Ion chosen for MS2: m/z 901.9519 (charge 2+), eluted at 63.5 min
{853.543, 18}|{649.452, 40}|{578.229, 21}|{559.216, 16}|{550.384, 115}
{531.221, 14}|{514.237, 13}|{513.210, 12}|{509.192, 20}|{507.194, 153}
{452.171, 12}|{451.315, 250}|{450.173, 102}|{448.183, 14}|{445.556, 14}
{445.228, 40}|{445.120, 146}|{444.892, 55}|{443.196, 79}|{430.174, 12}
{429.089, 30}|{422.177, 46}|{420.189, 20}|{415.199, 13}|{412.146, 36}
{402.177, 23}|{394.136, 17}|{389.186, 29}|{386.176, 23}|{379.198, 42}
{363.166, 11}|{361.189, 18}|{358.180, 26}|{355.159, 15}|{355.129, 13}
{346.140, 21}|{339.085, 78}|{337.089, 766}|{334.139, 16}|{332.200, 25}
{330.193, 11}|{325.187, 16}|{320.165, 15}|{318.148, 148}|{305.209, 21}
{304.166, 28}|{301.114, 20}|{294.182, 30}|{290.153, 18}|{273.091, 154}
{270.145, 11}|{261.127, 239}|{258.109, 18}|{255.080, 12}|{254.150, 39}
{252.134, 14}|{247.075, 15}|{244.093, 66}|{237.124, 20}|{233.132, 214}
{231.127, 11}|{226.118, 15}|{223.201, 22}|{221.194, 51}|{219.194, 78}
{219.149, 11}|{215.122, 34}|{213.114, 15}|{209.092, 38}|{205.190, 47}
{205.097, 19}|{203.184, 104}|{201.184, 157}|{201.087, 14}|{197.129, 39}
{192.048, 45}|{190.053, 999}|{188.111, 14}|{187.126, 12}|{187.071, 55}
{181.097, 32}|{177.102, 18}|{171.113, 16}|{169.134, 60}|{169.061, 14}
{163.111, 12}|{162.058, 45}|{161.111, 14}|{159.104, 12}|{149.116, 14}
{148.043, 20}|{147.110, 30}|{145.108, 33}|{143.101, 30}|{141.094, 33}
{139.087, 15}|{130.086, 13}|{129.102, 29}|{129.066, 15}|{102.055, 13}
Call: [Acetyl]-M[Oxidation]M[Oxidation]LGAEGGEGFVVK[iTRAQ8plex]
Confidence: 0.99
Calculated monoisotopic mass: 1801.8897 Da
Precursor error: -0.3 ppm
Matched intensity: 66%
Bonds covered: 9 of 13
Neutral mass: 1801.889 Da
Residues whose order the peaks leave open: E6-E9, G10-F11
What each peak is: 102.055: E immonium; 129.066: int GA; 162.058: a1; 169.061: int EG-18; 171.113: int LG; 177.102: int GF-28; 187.071: int EG; 190.053: b1; 201.087: int AE; 205.097: int GF; 233.132: int M[Oxidation]L-28; 244.093: int EGG; 258.109: int GAE; 261.127: int M[Oxidation]L; 273.091: b2-64; 301.114: int GGEG; 304.166: int GFV; 305.209: intact tag; 318.148: int M[Oxidation]LG; 334.139: int EGF; 337.089: b2; 386.176: b3-64; 389.186: int M[Oxidation]LGA; 422.177: a3; 443.196: b4-64; 450.173: b3; 451.315: y1; 507.194: b4; 514.237: b5-64; 550.384: y2; 578.229: b5; 649.452: y3; 853.543: y5

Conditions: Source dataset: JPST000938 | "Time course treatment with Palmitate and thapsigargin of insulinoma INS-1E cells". Source species: Rattus rattus. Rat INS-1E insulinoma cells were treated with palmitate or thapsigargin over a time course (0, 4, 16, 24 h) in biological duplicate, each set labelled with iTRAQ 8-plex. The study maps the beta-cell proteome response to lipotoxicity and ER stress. Conditions of this sample: material: INS-1E insulinoma cells; strain: INS-1E. Enzyme: trypsin. For these measurements the instrument was LTQ Orbitrap Velos and fragmentation was done by HCD.